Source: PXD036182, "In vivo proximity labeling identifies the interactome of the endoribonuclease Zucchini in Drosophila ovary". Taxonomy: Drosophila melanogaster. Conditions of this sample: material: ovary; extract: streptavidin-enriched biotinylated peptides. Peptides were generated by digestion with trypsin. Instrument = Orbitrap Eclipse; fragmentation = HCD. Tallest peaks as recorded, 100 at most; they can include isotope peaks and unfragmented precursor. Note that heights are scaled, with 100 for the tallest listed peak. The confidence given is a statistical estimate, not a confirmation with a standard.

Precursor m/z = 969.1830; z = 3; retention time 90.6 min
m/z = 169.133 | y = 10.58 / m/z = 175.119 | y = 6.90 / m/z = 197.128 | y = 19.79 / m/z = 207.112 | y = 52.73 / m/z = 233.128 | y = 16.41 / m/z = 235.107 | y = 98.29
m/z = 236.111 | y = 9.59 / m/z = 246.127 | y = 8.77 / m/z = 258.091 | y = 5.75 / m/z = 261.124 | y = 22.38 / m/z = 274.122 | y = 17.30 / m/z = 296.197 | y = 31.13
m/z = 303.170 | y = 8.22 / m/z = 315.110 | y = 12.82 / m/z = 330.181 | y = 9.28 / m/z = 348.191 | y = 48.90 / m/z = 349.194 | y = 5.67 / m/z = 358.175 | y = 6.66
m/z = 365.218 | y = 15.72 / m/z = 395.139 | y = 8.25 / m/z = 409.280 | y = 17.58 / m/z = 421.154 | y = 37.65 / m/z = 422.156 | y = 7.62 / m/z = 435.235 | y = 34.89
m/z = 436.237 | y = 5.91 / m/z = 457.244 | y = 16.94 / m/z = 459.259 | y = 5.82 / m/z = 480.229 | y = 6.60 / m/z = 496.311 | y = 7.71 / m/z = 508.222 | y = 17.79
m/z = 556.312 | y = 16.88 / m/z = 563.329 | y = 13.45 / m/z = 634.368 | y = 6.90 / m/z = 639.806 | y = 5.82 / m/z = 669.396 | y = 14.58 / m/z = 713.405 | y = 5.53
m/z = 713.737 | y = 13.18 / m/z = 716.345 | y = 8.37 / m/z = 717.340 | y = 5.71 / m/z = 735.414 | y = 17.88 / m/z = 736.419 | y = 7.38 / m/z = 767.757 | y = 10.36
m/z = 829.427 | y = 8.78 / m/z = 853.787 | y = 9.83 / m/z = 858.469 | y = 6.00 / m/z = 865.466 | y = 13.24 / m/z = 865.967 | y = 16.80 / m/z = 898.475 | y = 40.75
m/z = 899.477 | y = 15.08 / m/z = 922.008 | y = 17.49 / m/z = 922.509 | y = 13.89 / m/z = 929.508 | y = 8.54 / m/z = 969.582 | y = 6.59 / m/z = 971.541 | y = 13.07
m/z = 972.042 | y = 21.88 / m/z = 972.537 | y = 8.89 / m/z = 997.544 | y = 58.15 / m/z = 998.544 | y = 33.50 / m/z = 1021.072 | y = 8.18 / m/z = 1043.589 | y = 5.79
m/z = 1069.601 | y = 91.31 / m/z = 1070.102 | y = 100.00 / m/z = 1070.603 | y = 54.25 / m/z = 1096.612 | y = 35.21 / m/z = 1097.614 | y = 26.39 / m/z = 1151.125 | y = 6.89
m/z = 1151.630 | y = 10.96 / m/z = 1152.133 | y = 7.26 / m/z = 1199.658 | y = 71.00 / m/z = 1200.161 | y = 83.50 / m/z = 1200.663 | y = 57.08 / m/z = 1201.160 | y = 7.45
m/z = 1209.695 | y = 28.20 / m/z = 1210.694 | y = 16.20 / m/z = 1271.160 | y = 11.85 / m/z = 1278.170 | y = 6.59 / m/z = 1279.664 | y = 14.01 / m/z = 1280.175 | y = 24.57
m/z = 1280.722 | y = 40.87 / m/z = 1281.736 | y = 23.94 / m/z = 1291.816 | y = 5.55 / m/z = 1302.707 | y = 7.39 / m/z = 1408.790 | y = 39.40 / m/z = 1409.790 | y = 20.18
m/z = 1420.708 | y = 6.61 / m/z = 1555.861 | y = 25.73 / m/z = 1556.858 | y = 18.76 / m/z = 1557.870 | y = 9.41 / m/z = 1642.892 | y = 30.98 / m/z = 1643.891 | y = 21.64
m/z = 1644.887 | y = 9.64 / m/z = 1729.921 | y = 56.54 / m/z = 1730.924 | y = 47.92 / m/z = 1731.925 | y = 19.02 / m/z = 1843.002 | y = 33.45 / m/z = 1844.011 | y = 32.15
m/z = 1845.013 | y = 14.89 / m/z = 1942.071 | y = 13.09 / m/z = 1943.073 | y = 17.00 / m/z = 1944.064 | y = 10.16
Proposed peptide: SFIC[+57.0215]PYPVVLSSFQALVVYTAKPYR, secure
PTMs: carbamidomethylation on C4; Mass error: +0.8 ppm; Intensity explained: 92%; Bonds covered: 22 of 24; Taxon: Drosophila melanogaster; Precursor neutral mass: 2904.527 Da; Order not shown by the fragments: S1-F2, P23-Y24
Marked peaks: 169.133 [int PV-CO], 175.119 [y_1+], 197.128 [int PV], 207.112 [a_2+], 233.128 [int PY-CO], 235.107 [b_2+], 236.111 [b_2+ 13C], 246.127 [int IC[+57.0215]-CO], 258.091 [int C[+57.0215]P], 261.124 [int PY], 274.122 [int IC[+57.0215]], 296.197 [int PVV], 330.181 [b_3-H2O+], 348.191 [b_3+], 349.194 [b_3+ 13C], 358.175 [int PYP], 409.280 [int PVVL], 421.154 [int C[+57.0215]PY], 422.156 [int C[+57.0215]PY 13C], 435.235 [y_3+], 436.237 [y_3+ 13C], 457.244 [int PYPV], 459.259 [int YPVV], 480.229 [a_4+], 496.311 [int PVVLS], 508.222 [b_4+], 556.312 [int PYPVV], 563.329 [y_4+], 634.368 [y_5+], 669.396 [int PYPVVL], 735.414 [y_6+], 736.419 [y_6+ 13C], 865.466 [y_15++], 865.967 [y_15++ 13C], 898.475 [y_7+], 899.477 [y_7+ 13C], 922.008 [y_16++], 922.509 [y_16++ 13C], 971.541 [y_17++], 972.042 [y_17++ 13C], 972.537 [y_17++ 13C2], 997.544 [y_8+], 998.544 [y_8+ 13C], 1021.072 [y_18++], 1069.601 [y_19++], 1070.102 [y_19++ 13C], 1070.603 [y_19++ 13C2], 1096.612 [y_9+], 1097.614 [y_9+ 13C], 1151.125 [y_20++], 1151.630 [y_20++ 13C], 1152.133 [y_20++ 13C2], 1199.658 [y_21++], 1200.161 [y_21++ 13C], 1200.663 [y_21++ 13C2], 1201.160 [y_21++ 13C3], 1209.695 [y_10+], 1210.694 [y_10+ 13C], 1271.160 [y_22-NH3++], 1279.664 [y_22++], 1280.175 [y_22++ 13C], 1280.722 [y_11+], 1281.736 [y_11+ 13C], 1408.790 [y_12+], 1409.790 [y_12+ 13C], 1555.861 [y_13+], 1556.858 [y_13+ 13C], 1557.870 [y_13+ 13C2], 1642.892 [y_14+], 1643.891 [y_14+ 13C], 1644.887 [y_14+ 13C2], 1729.921 [y_15+], 1730.924 [y_15+ 13C], 1731.925 [y_15+ 13C2], 1843.002 [y_16+], 1844.011 [y_16+ 13C], 1845.013 [y_16+ 13C2], 1942.071 [y_17+], 1943.073 [y_17+ 13C], 1944.064 [y_17+ 13C2]